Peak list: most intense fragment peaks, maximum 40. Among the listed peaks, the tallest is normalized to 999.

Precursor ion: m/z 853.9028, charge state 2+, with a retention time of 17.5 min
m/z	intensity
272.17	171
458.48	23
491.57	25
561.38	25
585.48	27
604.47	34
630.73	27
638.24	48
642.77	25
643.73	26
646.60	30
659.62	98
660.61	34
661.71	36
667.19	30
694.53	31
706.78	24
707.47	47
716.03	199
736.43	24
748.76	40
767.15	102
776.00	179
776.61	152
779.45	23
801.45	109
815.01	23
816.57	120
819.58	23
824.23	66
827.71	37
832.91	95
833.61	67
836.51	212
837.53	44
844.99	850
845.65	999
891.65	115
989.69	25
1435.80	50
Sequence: FEGNRPDYNRGEPR
Confidence: 99%
Modified residues: none
Elemental formula: C72H107N25O24
Calculated monoisotopic mass: 1705.7921 Da
Precursor mass error: -0.6 ppm
Bond coverage: 7 of 13
Neutral mass: 1705.791 Da
Residues whose order the peaks leave open: F1-E2, G3-N4, P6-D7, Y8-R10, G11-E12
What each peak is:
  272.17 y2
  458.48 y4
  604.47 b5
  630.73 y10^2+
  716.03 y12^2+
  767.15 b13^2+
  816.57 b7
  844.99 parent-18^2+
  891.65 y7
  989.69 y8-17
  1435.80 b12

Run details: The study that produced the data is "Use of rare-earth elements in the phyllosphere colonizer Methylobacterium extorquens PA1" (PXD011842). The sample material stems from Methylorubrum extorquens PA1. Conditions of this sample: strain: PA1; material: bacterial cells. Cleavage enzyme: trypsin. These are HCD spectra acquired on Orbitrap Fusion. Low-resolution MS/MS; allow 0.5 m/z on fragment masses.